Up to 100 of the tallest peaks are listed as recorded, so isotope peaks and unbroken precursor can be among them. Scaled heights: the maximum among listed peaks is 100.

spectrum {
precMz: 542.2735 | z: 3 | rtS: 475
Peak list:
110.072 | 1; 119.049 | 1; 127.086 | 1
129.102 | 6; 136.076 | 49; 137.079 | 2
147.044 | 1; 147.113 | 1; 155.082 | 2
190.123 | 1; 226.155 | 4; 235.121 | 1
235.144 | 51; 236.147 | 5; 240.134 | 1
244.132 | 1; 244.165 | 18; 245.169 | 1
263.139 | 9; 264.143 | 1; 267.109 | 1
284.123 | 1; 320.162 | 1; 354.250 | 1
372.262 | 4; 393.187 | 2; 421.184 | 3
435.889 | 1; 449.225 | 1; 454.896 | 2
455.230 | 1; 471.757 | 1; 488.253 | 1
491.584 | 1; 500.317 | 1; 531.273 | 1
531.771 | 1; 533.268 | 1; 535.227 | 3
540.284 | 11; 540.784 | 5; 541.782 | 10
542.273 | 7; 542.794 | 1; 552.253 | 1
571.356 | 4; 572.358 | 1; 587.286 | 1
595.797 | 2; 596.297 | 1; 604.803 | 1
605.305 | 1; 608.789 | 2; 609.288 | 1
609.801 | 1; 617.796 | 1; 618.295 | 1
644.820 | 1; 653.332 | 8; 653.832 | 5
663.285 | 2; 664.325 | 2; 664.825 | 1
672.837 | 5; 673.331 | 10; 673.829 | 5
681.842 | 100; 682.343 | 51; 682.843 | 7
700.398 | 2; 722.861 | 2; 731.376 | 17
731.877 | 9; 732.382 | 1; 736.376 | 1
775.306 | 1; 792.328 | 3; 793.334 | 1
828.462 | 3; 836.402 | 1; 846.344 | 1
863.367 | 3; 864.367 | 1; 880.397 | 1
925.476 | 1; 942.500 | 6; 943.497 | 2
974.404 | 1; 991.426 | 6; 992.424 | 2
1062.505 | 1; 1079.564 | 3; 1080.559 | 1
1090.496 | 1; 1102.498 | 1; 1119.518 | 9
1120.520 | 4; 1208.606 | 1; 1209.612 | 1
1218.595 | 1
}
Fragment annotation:
147.113 y1 +K
244.165 y2 +P
372.262 y3 +K
500.317 y4 +Q
571.356 y5 +A
700.398 y6 +E
828.462 y7 +Q
942.500 y8 +N
471.757 y8++
1079.564 y9 +H
540.284 y9++
1208.606 y10 +E
604.803 y10++
653.332 y11++ +P
435.889 y11+++
681.842 y12++ +G
454.896 y12+++
731.376 y13++ +V
263.139 b2 +YV
320.162 b3 +G
129.102 y1-H2O
226.155 y2-H2O
354.250 y3-H2O
925.476 y8-NH3
531.273 y9-H2O++
531.771 y9-NH3++
595.797 y10-H2O++
644.820 y11-NH3++
672.837 y12-H2O++
673.331 y12-NH3++
722.861 y13-NH3++
235.144 a2
542.273 precursor+++
127.086 internal GP-CO
155.082 internal GP
267.109 internal EH
284.123 internal GPE
421.184 internal GPEH
110.072 H immonium
136.076 Y immonium
137.079 Y immonium iso1
236.147 a2 iso1
245.169 y2 iso1
264.143 b2 iso1
455.230 y12+++ iso1
540.784 y9++ iso1
572.358 y5 iso1
596.297 y10-H2O++ iso1
605.305 y10++ iso1
653.832 y11++ iso1
673.829 y12-NH3++ iso1
682.343 y12++ iso1
682.843 y12++ iso2
731.877 y13++ iso1
732.382 y13++ iso2
943.497 y8 iso1
1080.559 y9 iso1
1209.612 y10 iso1
What it could be: {"YVGPEHNQEAQKPK": 0.99}
PTMs: none; Formula: C71H109N21O23; Monoisotopic mass: 1623.8005 Da; Precursor mass error: -1.1 ppm; Bonds covered: 13 of 13; Protein: Large ribosomal subunit protein uL13 (rplM, F0RC30); Location: 130-143; Protein's organism: Cellulophaga lytica; Observed mass: 1623.799 Da; Cleavage: one end was not made by the enzyme

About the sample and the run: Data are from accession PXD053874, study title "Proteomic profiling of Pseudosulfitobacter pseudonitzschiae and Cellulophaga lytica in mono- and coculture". The study covers Cellulophaga lytica and Pseudosulfitobacter pseudonitzschiae. Sample conditions: material: cells from agar colonies; medium: RMAR agar (1.2% agar). The protease used was trypsin. Measured on Orbitrap Exploris 480 (HCD).